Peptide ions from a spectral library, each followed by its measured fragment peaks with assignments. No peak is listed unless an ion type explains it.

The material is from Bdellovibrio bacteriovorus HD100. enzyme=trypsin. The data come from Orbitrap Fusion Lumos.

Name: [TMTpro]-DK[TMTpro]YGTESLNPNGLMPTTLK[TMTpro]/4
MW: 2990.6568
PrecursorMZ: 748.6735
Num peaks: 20
212.103 6 int NP
215.138 4 int TL
269.124 20 int PNG
305.214 10 cleaved tag
382.207 4 int PNGL
420.239 7 b(1)
432.279 16 y(5)(2+)
451.319 57 y(1)
564.402 20 y(2)
651.862 17 b(6)(2+)
665.451 25 y(3)
695.376 23 b(7)(2+)
742.911 9 b(8)-H2O(2+)
751.918 31 b(8)(2+)
800.433 8 b(9)-NH3(2+)
808.940 100 b(9)(2+)
845.541 7 y(5)-H2O
863.551 55 y(5)
942.998 22 b(12)(2+)
1616.874 6 b(9)
Estimated probability: 99%

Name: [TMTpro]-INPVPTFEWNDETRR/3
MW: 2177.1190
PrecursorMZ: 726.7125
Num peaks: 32
175.119 12 y(1)
212.102 2 int NP
216.637 4 y(3)(2+)
281.158 11 y(4)(2+)
305.213 7 cleaved tag
311.169 3 int NPV
346.175 2 int PTF
390.303 7 a(1)
418.298 20 b(1)
432.265 3 y(3)
475.216 3 int PTFE
488.731 7 y(7)(2+)
504.343 2 a(2)
532.340 100 b(2)
561.310 6 y(4)
626.787 3 y(9)(2+)
629.390 4 b(3)
700.463 5 a(4)
728.461 16 b(4)
823.896 6 y(13)(2+)
824.396 8 y(13)(2+) iso1
872.406 4 y(14)-NH3(2+)
880.915 5 y(14)(2+)
959.429 4 y(7)-NH3
976.443 3 y(7)
1202.663 2 b(8)
1235.547 3 y(9)-NH3
1252.572 2 y(9)
1336.594 3 y(10)-NH3
1432.651 6 y(11)-H2O
1433.645 17 y(11)-NH3
1450.665 11 y(11)
Estimated probability: 99%